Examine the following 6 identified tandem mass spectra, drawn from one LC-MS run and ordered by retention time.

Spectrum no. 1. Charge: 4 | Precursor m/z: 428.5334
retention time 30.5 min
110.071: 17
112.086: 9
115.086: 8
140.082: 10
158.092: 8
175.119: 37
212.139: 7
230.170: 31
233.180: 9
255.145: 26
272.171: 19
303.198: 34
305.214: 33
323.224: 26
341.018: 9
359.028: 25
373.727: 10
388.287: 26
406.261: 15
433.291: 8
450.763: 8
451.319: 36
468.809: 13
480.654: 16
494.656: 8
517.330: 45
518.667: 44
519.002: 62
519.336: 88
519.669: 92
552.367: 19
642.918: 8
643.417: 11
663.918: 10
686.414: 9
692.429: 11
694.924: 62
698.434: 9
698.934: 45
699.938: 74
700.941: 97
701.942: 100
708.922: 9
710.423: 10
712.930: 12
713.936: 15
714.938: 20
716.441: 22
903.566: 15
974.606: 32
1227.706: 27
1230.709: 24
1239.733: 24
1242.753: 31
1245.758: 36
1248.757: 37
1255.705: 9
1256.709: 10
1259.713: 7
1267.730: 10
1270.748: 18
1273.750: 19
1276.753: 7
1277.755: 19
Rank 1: (+304.21)-K(+304.21)AGAAK(+304.21)PR
Reliability: fairly high, 90%
Not ruled out: none
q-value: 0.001
Species: Homo sapiens
Marked peaks: 175.119 = y1, 272.171 = y2, 903.566 = y6, 974.606 = y7, 433.291 = b3^2+, 468.809 = b4^2+, 480.654 = b6^3+, 158.092 = y1-NH3, 255.145 = y2-NH3, 112.086 = R-NH3 immonium, 305.214 = whole tag

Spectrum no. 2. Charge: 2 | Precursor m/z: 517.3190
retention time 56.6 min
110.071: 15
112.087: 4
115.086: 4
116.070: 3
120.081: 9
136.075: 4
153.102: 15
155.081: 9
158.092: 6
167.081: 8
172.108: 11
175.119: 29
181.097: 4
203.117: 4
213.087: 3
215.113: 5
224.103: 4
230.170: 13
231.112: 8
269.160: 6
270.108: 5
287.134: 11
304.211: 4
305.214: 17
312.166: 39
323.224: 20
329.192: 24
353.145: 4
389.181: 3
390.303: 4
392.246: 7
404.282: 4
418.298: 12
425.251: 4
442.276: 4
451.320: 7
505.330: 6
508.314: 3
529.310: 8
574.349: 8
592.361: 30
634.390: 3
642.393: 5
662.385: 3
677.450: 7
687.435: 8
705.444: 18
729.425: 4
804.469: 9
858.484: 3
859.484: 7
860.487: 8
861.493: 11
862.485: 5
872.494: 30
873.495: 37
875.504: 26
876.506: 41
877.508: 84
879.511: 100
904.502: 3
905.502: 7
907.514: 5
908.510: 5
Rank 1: (+304.21)-SLSLPGR
Reliability: fairly high, 95%
Not ruled out: none
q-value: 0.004
Species: Homo sapiens
Marked peaks: 175.119 = y1, 329.192 = y3, 442.276 = y4, 529.310 = y5, 642.393 = y6, 392.246 = b1, 505.330 = b2, 592.361 = b3, 705.444 = b4, 158.092 = y1-NH3, 215.113 = y2-NH3, 312.166 = y3-NH3, 425.251 = y4-NH3, 574.349 = b3-H2O, 687.435 = b4-H2O, 677.450 = a4, 508.314 = prec-H2O^2+, 112.087 = R-NH3 immonium, 305.214 = whole tag

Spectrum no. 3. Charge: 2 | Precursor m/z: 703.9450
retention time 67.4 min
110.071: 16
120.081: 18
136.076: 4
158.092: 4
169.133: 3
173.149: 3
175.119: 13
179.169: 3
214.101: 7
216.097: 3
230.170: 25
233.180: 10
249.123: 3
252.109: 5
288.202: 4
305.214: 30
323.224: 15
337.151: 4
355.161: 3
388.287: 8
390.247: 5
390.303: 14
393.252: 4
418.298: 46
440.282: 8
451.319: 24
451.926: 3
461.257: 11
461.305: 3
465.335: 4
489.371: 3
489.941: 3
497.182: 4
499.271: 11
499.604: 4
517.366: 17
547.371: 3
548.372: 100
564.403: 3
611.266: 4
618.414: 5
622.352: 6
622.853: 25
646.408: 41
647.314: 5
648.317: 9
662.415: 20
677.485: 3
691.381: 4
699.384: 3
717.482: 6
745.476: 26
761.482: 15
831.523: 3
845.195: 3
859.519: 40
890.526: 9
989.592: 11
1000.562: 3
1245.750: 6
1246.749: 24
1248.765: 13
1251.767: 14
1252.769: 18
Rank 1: (+304.21)-LVEVNPK(+304.21)
Reliability: high, 99%
Not ruled out: none
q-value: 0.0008
Marked peaks: 451.319 = y1, 548.372 = y2, 662.415 = y3, 761.482 = y4, 890.526 = y5, 989.592 = y6, 418.298 = b1, 517.366 = b2, 646.408 = b3, 745.476 = b4, 859.519 = b5, 390.303 = a1, 489.371 = a2, 618.414 = a3, 717.482 = a4, 831.523 = a5, 305.214 = whole tag

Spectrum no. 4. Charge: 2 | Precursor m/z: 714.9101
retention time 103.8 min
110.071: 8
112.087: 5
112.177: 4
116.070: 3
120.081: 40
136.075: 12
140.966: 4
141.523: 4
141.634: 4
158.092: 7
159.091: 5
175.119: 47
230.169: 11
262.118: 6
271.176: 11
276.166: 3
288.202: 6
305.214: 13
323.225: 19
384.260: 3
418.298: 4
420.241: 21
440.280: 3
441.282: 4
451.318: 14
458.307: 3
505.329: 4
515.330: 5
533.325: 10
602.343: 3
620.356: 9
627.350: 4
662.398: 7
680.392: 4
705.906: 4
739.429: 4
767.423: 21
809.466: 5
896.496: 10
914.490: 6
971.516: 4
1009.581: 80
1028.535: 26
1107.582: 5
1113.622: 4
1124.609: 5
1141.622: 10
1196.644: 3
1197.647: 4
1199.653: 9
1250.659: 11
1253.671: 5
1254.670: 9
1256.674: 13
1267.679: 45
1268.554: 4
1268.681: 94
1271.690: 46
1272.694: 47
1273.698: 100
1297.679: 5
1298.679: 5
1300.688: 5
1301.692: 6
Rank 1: (+304.21)-DLSFFGGLLR
Reliability: high, 99%
Not ruled out: none
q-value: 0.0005
Species: Homo sapiens
Marked peaks: 175.119 = y1, 288.202 = y2, 458.307 = y4, 515.330 = y5, 662.398 = y6, 809.466 = y7, 896.496 = y8, 1009.581 = y9, 420.241 = b1, 533.325 = b2, 620.356 = b3, 767.423 = b4, 914.490 = b5, 971.516 = b6, 1028.535 = b7, 1141.622 = b8, 158.092 = y1-NH3, 271.176 = y2-NH3, 384.260 = y3-NH3, 441.282 = y4-NH3, 602.343 = b3-H2O, 505.329 = a2, 739.429 = a4, 1113.622 = a8, 705.906 = prec-H2O^2+, 262.118 = int FGG, 112.087 = R-NH3 immonium, 120.081 = F immonium, 305.214 = whole tag

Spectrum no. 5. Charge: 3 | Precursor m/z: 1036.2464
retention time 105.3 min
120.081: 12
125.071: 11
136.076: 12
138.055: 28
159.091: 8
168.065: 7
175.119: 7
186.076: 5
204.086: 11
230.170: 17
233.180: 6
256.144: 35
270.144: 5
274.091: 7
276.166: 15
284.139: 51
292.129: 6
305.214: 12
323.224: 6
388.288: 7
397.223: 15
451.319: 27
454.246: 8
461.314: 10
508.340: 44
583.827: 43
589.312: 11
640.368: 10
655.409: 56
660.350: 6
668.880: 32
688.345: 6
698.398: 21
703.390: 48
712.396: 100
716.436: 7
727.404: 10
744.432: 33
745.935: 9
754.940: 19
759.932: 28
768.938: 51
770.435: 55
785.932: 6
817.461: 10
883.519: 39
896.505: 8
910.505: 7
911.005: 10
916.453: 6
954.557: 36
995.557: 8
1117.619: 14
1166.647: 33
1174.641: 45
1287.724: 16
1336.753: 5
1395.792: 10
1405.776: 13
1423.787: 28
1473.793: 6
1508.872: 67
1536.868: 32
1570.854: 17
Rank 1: (+304.21)-RPGEPPLDLGSIPWLGYALDFGK(+304.21)
Reliability: high, 99%
Not ruled out: none
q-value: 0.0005
Species: Homo sapiens
Marked peaks: 451.319 = y1, 508.340 = y2, 655.409 = y3, 770.435 = y4, 883.519 = y5, 954.557 = y6, 1117.619 = y7, 1174.641 = y8, 1287.724 = y9, 1473.793 = y10, 1570.854 = y11, 785.932 = y11^2+, 461.314 = b1, 744.432 = b4, 1166.647 = b8, 583.827 = b8^2+, 640.368 = b9^2+, 1336.753 = b10, 668.880 = b10^2+, 1423.787 = b11, 712.396 = b11^2+, 1536.868 = b12, 768.938 = b12^2+, 817.461 = b13^2+, 910.505 = b14^2+, 995.557 = b16^2+, 727.404 = b4-NH3, 1405.776 = b11-H2O, 703.390 = b11-H2O^2+, 759.932 = b12-H2O^2+, 716.436 = a4, 1395.792 = a11, 1508.872 = a12, 256.144 = int PW-CO, 284.139 = int PW, 292.129 = int GYA, 397.223 = int IPW, 454.246 = int PWLG, 688.345 = int PWLGYA, 120.081 = F immonium, 136.076 = Y immonium, 159.091 = W immonium, 305.214 = whole tag, 911.005 = b14^2+ 13C

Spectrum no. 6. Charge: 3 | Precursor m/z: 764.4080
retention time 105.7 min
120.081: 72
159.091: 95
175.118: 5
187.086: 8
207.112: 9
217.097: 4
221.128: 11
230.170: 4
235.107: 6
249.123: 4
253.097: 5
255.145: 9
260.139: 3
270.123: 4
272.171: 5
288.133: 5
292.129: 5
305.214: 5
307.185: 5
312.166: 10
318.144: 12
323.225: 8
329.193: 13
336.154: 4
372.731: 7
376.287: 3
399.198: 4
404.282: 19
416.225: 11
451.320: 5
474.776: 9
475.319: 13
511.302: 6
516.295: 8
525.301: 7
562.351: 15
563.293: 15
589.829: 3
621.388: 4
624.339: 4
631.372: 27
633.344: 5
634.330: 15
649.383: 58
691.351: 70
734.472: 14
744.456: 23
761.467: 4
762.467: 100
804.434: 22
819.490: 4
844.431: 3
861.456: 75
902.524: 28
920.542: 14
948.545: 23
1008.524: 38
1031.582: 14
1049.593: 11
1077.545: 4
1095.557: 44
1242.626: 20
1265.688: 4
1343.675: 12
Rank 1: (+304.21)-VASSLWTFSFGLGAFSGPR
Reliability: high, 99%
Not ruled out: none
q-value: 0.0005
Species: Homo sapiens
Marked peaks: 175.118 = y1, 272.171 = y2, 329.193 = y3, 416.225 = y4, 563.293 = y5, 634.330 = y6, 691.351 = y7, 804.434 = y8, 861.456 = y9, 1008.524 = y10, 1095.557 = y11, 1242.626 = y12, 1343.675 = y13, 404.282 = b1, 475.319 = b2, 562.351 = b3, 649.383 = b4, 762.467 = b5, 948.545 = b6, 1049.593 = b7, 255.145 = y2-NH3, 312.166 = y3-NH3, 399.198 = y4-NH3, 844.431 = y9-NH3, 1077.545 = y11-H2O, 631.372 = b4-H2O, 744.456 = b5-H2O, 1031.582 = b7-H2O, 1265.688 = b9-H2O, 376.287 = a1, 621.388 = a4, 734.472 = a5, 207.112 = int FS-CO, 217.097 = int FS-H2O, 221.128 = int TF-CO, 235.107 = int FS, 249.123 = int TF, 260.139 = int WT-CO, 270.123 = int WT-H2O, 288.133 = int WT, 292.129 = int SFG, 318.144 = int TFS-H2O, 336.154 = int TFS, 120.081 = F immonium, 159.091 = W immonium, 305.214 = whole tag

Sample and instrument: The biological material was derived from Homo sapiens. The protease used was trypsin. Instrument and fragmentation method: Orbitrap Exploris 480, HCD.